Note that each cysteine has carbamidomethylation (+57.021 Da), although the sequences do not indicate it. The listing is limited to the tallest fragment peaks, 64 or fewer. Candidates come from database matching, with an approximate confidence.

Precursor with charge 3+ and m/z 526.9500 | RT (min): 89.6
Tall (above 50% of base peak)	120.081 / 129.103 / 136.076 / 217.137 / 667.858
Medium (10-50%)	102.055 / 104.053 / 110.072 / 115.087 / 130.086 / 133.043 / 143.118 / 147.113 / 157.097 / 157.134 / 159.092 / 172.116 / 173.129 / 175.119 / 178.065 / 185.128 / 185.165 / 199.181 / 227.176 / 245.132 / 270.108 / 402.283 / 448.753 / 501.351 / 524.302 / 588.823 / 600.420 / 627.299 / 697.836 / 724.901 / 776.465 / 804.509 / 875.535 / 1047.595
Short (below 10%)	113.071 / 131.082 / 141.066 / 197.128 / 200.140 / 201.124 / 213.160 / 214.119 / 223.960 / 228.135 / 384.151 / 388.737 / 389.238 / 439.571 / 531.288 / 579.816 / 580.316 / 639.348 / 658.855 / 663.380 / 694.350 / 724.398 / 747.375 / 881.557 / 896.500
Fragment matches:
175.119,y1+ +R
402.283,y3+ +KV
501.351,y4+ +V
600.420,y5+ +V
804.509,y7+ +GF
1047.595,y10+ +GGE
524.302,y10++
588.823,y11++ +E
639.348,y12++ +T
667.858,y13++ +G
724.398,y14++ +L
245.132,b2+ +ML
579.816,y11-H2O++
658.855,y13-H2O++
694.350,b14-NH3++
217.137,a2+
102.055,imm E
104.053,imm M
120.081,imm F
580.316,y11-H2O++ 13C
Rank 1: MLGTEGGEGFVVKVR (confidence 99%)
Calculated mass: 1577.8236 Da | Bonds covered: 10 of 14 | Protein match: Heterogeneous nuclear ribonucleoprotein H (HNRNPH1, P31943) | Protein positions: 2-16 | Protein's organism: Homo sapiens | Observed mass: 1577.828 Da | Order not fixed by the main ion series: G6-E8, G9-F10, K13-V14

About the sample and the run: The sample was prepared from Homo sapiens. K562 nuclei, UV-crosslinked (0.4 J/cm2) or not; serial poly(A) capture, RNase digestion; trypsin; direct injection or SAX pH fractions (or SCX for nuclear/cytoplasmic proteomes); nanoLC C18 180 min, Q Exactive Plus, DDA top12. The sample: strain: K562; material: nuclear fraction; extract: total protein; method: nanoLC-MS/MS Q Exactive Plus, data-dependent. The digest was prepared with trypsin. The fragmentation method was HCD.